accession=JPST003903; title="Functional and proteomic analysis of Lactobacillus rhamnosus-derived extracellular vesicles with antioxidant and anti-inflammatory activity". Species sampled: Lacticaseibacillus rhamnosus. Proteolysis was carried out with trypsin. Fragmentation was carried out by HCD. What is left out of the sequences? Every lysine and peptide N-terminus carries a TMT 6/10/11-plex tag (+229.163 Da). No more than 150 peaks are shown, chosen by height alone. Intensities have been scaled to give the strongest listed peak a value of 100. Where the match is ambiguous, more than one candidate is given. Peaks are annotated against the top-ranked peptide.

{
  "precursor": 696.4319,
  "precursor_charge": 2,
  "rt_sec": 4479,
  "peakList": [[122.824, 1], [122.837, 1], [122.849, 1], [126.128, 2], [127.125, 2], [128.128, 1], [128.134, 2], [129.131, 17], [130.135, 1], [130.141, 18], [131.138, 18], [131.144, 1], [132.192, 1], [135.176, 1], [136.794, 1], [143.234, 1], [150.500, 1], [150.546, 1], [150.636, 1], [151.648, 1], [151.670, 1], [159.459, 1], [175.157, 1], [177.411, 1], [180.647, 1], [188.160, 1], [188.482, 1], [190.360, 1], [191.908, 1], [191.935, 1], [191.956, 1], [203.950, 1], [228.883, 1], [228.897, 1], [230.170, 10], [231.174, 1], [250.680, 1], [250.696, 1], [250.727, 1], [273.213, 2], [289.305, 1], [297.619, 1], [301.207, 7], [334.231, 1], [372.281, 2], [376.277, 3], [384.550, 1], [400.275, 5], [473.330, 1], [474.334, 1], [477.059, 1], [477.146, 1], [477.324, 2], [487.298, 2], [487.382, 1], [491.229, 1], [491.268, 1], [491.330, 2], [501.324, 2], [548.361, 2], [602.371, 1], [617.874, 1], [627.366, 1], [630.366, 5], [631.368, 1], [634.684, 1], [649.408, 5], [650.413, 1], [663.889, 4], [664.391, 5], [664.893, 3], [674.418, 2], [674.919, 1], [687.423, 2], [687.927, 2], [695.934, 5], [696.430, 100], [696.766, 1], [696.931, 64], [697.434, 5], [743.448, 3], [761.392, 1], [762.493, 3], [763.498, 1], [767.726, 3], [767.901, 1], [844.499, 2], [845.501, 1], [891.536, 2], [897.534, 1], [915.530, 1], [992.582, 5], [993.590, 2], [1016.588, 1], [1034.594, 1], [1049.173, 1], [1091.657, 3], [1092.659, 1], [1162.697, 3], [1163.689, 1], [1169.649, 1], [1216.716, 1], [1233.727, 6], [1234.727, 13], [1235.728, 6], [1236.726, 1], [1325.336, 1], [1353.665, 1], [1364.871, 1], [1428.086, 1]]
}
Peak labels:
mz,ion
126.13,reporter
127.13,reporter
128.13,reporter
128.13,reporter
129.13,reporter
130.14,reporter
130.14,reporter
131.14,reporter
131.14,reporter
230.17,whole tag
231.17,whole tag 13C
273.21,a1
301.21,b1
372.28,a2
376.28,y1
400.28,b2
473.33,a3
474.33,a3 13C
477.32,y2
501.32,b3
548.36,y3
602.37,a4
630.37,b4
631.37,b4 13C
649.41,y4
650.41,y4 13C
687.42,parent-H2O++
687.93,parent-H2O++ 13C
696.43,parent++
696.93,parent++ 13C
697.43,parent++ 13C2
743.45,b5
762.49,y5
763.50,y5 13C
844.50,b6
845.50,b6 13C
891.54,y6
897.53,b7-H2O
915.53,b7
992.58,y7
993.59,y7 13C
1016.59,b8
1091.66,y8
1092.66,y8 13C
Possible identities:
* AVTEITATK, confident, 99%
Chemical formula: C56[13C]8H112N12[15N]2O19; Error: +4.0 ppm; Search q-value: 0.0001